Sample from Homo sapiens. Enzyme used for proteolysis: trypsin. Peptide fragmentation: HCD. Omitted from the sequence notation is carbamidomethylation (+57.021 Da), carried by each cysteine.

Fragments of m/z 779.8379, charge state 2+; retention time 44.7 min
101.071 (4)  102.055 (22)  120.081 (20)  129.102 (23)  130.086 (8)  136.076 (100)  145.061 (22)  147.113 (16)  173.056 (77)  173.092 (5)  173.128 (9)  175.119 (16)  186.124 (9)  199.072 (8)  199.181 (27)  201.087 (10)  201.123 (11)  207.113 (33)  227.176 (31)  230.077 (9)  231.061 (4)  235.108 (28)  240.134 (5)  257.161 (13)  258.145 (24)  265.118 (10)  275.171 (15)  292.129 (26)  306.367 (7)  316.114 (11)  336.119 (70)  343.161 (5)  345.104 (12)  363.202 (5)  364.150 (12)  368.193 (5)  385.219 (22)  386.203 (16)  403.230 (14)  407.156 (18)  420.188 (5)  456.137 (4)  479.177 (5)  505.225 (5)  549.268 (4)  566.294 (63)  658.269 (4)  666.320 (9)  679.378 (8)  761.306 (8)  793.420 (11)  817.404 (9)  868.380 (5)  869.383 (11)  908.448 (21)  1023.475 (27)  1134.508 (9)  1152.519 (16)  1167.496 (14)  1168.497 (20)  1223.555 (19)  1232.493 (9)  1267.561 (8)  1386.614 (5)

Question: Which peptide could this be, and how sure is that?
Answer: (carb)-EYAEDDNIYQQK
Chance of being right: 99%

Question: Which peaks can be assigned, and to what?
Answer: imm Y = 136.076, b1 = 173.056, b2 = 336.119, y4 = 566.294, internal YA-CO = 207.113, internal YA = 235.108, y8 = 1023.475, internal YQ = 292.129, y2-NH3 = 258.145, y1-H2O = 129.102, y3-H2O = 385.219, imm E = 102.055, a1 = 145.061, y7 = 908.448, y10 = 1223.555, b3 = 407.156, y1 = 147.113, y9 = 1152.519, y3-NH3 = 386.203, y2 = 275.171, y3 = 403.230, y2-H2O = 257.161, internal YAE = 364.150, internal DDN = 345.104, internal AED = 316.114, y6 = 793.420, internal AE = 201.087, internal DN = 230.077, y9-H2O = 1134.508, y1-NH3 = 130.086, y5 = 679.378, y11 = 1386.614, internal AE-CO = 173.092, internal YQQ = 420.188, internal DNI = 343.161, internal YAED = 479.177, imm Q = 101.071, y4-NH3 = 549.268, internal DD = 231.061

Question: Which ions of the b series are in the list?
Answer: b1, b2 and b3.